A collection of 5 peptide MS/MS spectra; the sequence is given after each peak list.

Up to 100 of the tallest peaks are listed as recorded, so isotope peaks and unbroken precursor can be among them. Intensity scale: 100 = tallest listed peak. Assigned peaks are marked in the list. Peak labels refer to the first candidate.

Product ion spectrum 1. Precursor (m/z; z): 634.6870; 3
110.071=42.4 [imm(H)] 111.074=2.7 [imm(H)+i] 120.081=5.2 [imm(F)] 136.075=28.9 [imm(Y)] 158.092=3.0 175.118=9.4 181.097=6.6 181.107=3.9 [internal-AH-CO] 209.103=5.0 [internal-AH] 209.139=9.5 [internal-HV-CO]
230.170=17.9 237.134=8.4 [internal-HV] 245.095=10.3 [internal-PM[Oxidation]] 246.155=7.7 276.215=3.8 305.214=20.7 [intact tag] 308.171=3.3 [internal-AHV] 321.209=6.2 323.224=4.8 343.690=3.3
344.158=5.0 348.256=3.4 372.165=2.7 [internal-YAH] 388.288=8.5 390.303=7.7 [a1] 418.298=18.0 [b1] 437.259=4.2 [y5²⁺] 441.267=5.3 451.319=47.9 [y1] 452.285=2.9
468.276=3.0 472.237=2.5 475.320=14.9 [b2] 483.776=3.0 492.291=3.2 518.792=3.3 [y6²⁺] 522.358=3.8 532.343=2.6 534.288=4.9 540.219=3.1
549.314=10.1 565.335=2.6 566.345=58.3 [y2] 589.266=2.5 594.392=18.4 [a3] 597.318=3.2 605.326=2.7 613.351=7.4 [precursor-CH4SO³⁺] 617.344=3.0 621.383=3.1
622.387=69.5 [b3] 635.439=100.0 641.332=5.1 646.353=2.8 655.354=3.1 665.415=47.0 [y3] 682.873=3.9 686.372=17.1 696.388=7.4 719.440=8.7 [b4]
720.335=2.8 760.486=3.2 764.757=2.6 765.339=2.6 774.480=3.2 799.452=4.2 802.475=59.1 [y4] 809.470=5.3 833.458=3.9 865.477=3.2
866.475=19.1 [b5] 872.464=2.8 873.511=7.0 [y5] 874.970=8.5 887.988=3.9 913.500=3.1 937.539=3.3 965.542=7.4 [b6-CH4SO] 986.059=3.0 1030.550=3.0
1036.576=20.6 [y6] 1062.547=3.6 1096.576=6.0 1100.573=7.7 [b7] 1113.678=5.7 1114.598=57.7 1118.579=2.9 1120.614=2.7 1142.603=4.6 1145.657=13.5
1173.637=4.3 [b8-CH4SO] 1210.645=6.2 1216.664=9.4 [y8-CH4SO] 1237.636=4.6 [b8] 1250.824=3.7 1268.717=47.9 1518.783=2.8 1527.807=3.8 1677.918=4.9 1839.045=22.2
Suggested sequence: [TMTpro]-LGFPM[Oxidation]YAHVDK[TMTpro]
Match probability: 0.99
Could also be: none
Theoretical neutral mass: 1901.0366 Da; Precursor mass error: +1.3 ppm; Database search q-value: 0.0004; Protein match: Glycine N-acyltransferase-like protein Keg1 (Keg1, Q9DCY0); Organism: Mus musculus; Neutral mass: 1901.039 Da

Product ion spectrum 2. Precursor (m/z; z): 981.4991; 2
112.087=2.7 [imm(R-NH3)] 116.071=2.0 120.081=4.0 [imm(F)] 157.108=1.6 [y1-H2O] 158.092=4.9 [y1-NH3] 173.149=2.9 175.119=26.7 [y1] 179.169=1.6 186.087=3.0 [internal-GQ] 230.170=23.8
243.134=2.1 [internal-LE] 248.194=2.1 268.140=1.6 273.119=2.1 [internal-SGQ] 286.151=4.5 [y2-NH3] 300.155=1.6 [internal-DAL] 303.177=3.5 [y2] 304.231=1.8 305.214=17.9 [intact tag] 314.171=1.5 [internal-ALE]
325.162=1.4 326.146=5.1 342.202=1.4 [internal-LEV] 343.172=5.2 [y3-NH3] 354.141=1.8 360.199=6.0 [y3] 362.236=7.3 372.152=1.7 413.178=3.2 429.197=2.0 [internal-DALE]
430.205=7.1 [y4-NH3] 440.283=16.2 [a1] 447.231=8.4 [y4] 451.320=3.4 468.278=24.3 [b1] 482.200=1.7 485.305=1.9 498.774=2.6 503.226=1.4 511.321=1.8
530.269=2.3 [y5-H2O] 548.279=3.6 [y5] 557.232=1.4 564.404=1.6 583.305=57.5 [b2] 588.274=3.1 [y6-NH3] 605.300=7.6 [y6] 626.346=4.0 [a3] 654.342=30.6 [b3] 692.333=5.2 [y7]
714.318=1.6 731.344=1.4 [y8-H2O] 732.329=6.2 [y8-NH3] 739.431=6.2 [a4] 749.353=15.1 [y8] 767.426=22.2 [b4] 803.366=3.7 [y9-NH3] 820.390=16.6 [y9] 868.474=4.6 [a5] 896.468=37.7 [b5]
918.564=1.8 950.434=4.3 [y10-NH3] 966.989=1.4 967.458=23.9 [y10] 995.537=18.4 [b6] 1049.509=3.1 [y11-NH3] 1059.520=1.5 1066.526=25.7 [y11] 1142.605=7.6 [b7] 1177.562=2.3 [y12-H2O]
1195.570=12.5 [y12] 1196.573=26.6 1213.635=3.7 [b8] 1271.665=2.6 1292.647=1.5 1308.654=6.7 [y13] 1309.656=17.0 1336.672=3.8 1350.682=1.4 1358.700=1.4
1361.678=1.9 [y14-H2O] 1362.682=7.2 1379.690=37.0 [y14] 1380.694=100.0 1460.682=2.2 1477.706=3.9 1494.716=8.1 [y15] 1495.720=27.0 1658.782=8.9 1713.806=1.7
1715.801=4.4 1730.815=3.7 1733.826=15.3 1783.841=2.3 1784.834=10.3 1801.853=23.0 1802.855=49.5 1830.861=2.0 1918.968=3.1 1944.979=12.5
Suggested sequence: [TMTpro]-YDALEVFAGSGTSGQR
Match probability: 0.99
Could also be: none
Theoretical neutral mass: 1960.9815 Da; Precursor mass error: +1.1 ppm; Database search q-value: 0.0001; Protein match: Procollagen C-endopeptidase enhancer 1 (Pcolce, Q61398); Organism: Mus musculus; Neutral mass: 1960.984 Da

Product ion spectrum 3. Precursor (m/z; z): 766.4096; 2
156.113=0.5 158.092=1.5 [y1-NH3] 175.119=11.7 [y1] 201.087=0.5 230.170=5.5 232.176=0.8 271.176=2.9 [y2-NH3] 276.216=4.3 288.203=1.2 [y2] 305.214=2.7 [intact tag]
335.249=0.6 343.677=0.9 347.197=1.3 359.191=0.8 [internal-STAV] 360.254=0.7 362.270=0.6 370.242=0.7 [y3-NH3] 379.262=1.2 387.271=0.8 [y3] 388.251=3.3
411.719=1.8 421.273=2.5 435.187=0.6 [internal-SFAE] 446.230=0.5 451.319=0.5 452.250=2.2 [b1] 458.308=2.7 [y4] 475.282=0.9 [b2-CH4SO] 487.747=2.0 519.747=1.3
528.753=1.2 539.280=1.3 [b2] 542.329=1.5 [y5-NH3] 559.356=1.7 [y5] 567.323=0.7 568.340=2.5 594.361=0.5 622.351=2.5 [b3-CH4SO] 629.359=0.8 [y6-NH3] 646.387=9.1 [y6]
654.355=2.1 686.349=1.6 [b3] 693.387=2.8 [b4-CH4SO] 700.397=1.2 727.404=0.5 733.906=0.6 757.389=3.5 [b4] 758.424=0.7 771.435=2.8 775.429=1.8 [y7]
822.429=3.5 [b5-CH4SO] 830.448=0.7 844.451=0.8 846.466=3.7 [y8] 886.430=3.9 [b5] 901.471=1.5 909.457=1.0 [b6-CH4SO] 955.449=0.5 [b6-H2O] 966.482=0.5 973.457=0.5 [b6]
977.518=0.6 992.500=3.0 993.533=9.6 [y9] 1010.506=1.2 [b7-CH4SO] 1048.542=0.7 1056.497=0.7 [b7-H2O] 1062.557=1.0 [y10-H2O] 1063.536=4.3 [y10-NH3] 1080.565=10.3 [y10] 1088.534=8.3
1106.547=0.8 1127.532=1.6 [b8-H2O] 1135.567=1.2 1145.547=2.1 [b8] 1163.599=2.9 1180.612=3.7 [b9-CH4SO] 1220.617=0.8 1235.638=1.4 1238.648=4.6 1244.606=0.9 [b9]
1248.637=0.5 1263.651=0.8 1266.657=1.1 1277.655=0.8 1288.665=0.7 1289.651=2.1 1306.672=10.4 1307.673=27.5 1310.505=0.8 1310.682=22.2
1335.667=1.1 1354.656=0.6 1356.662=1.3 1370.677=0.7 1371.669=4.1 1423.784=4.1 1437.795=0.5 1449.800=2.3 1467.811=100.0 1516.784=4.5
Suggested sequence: [TMTpro]-M[Oxidation]SFAESTAVLR
Match probability: 0.99
Could also be: none
Theoretical neutral mass: 1530.8037 Da; Precursor mass error: +0.6 ppm; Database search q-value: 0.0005; Protein match: Titin (Ttn, A2ASS6); Organism: Mus musculus; Neutral mass: 1530.805 Da

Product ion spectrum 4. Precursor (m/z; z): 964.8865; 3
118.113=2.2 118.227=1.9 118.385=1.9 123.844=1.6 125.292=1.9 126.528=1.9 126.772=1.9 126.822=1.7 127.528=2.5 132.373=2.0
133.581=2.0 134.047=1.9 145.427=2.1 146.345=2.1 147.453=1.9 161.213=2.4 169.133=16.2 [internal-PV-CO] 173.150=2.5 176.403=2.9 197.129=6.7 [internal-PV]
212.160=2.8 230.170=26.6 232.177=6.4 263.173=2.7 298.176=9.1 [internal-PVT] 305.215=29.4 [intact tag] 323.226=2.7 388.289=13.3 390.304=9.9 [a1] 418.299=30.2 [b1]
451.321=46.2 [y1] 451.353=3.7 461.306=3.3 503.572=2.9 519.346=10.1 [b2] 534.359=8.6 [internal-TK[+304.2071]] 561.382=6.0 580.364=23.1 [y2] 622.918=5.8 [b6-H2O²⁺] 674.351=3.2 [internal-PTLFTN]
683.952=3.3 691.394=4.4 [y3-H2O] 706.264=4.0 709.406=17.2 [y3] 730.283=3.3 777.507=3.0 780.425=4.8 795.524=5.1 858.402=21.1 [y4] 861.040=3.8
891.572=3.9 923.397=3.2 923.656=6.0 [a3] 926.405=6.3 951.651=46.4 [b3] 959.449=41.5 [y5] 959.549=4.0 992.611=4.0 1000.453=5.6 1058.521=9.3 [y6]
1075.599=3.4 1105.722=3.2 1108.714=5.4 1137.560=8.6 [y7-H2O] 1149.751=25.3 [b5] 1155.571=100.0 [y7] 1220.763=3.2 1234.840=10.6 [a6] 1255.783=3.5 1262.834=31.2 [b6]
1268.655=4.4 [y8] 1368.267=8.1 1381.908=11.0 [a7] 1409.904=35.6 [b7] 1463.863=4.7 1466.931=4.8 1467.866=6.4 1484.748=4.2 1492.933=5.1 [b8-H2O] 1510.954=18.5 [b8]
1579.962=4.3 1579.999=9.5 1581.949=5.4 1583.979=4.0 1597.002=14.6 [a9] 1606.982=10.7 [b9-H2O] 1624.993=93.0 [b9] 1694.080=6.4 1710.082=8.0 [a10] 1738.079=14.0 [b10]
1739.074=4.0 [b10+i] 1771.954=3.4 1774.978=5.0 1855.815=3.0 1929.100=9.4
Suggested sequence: [+304.2071]-LTK[+304.2071]PTLFTNIPVTC[+45.9877]EEK[+304.2071]
Match probability: 0.90
Could also be: none
Protein match: Trafficking protein particle complex subunit 13 (Trappc13, Q3TIR1); Organism: Mus musculus; Neutral mass: 2891.638 Da

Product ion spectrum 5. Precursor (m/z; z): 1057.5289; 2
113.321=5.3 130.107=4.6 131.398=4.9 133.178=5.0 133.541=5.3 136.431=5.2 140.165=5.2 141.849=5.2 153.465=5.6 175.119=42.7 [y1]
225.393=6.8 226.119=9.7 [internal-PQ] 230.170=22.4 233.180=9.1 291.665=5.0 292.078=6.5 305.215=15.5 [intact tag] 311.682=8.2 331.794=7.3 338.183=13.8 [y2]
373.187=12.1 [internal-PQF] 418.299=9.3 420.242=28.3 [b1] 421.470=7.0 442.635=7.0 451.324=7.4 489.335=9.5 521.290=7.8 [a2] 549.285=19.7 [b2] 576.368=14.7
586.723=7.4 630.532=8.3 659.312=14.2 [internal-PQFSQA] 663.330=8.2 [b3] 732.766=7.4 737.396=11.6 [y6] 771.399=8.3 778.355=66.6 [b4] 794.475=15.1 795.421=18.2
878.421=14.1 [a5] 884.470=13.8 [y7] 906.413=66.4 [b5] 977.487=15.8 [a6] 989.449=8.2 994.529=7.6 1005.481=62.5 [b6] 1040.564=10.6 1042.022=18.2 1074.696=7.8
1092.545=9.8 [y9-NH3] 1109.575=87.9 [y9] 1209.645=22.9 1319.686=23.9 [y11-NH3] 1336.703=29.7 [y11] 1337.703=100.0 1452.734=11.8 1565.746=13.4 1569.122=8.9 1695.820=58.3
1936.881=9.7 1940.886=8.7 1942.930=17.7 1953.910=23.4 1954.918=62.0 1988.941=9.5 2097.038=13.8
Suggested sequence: [TMTpro]-DENDQVPQFSQAIYR
Match probability: 0.99
Could also be: none
Theoretical neutral mass: 2113.0401 Da; Precursor mass error: +1.5 ppm; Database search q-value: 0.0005; Protein match: Cadherin-16 (Cdh16, O88338); Organism: Mus musculus; Neutral mass: 2113.043 Da

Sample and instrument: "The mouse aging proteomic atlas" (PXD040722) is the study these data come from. The sample was obtained from Mus musculus. The peptides result from digestion with trypsin. Mass spectrometer: Orbitrap Fusion Lumos.